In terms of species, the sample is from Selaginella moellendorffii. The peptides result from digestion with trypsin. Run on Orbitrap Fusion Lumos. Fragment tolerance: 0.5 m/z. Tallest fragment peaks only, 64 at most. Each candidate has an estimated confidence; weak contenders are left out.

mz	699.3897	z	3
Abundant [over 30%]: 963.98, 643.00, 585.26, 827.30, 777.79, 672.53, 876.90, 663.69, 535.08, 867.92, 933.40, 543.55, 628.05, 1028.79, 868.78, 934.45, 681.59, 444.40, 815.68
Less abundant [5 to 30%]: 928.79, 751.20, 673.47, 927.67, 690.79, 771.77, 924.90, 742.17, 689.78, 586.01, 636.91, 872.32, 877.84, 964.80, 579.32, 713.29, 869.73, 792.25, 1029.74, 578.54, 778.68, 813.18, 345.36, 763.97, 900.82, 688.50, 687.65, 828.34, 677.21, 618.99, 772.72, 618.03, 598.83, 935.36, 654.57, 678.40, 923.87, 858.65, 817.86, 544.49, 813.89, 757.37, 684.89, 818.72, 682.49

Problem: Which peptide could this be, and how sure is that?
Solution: VAPVFHLYTPAEVEVVIGR (confidence 0.99)

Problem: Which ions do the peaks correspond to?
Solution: 345.36 = y_3, 444.40 = y_4, 535.08 = y_10^2, 543.55 = y_5, 544.49 = y_5+i, 643.00 = y_17^3, 654.57 = y_6-18 or b_12-18^2, 663.69 = b_12^2, 672.53 = y_6, 673.47 = y_6+i, 713.29 = b_13^2, 771.77 = y_7, 772.72 = y_7+i, 777.79 = b_14^2, 792.25 = y_14^2, 827.30 = b_15^2, 876.90 = b_16^2, 927.67 = b_8, 933.40 = b_17^2, 963.98 = y_17^2, 1028.79 = b_9, 1029.74 = b_9+i

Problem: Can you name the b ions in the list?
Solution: b8, b9, b12, b13, b14, b15, b16 and b17.

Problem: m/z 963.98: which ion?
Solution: m/z 963.98 represents y_17^2, namely the last 17 residues (PVFHLYTPAEVEVVIGR), charge 2+.

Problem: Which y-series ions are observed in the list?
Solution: y3, y4, y5, y6, y7, y10, y14 and y17.